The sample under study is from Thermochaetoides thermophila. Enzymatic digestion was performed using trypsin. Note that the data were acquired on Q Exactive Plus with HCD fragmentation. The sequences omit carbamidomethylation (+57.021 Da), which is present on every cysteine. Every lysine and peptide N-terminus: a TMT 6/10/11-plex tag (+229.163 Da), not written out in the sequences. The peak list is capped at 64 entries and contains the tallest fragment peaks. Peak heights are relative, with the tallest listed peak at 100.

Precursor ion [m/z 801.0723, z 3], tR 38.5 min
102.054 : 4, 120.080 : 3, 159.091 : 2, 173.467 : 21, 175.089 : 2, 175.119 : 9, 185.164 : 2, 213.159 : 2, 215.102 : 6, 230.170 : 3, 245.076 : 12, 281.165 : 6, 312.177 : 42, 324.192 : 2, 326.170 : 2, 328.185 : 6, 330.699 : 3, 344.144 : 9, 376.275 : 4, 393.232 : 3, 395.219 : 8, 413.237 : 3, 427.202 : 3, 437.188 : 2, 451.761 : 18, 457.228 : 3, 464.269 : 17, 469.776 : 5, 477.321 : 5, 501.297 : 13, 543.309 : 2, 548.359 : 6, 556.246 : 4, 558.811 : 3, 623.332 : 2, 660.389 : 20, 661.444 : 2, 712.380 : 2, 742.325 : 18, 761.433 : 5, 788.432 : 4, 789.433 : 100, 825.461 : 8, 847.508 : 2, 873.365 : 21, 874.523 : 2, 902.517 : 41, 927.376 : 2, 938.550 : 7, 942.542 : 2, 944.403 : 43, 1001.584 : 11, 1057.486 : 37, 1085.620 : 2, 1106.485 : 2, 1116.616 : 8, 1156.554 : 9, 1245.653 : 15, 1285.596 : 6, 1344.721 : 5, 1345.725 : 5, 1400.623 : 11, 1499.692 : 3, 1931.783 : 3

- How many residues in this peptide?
  It has 18 residues.

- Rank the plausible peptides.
  YAPVEIVDEVIAMWEDHR (99%)

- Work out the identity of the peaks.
  imm E = 102.054, imm W = 159.091, y1 = 175.119, int IV-28 = 185.164, int IV = 213.159, int VD = 215.102, cleaved tag = 230.170, int DE = 245.076, y2 = 312.177, int PVE = 326.170, int IVD = 328.185, int VDE = 344.144, b1 = 393.232, int EVIA = 413.237, y3 = 427.202, y6^2+ = 437.188, int EIVD = 457.228, b2 = 464.269, b3-18 = 543.309, y4 = 556.246, b4 = 660.389, y5 = 742.325, a5 = 761.433, b5 = 789.433, y6 = 873.365, a6 = 874.523, b6 = 902.517, y7-17 = 927.376, y7 = 944.403, b7 = 1001.584, y8 = 1057.486, b8 = 1116.616, y9 = 1156.554, b9 = 1245.653, y10 = 1285.596, b10 = 1344.721, b10 isotope = 1345.725, y11 = 1400.623, y12 = 1499.692

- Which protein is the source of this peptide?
  serine--tRNA ligase (CTHT_0028030, G0S7G2, Chaetomium thermophilum), residues 26 to 43.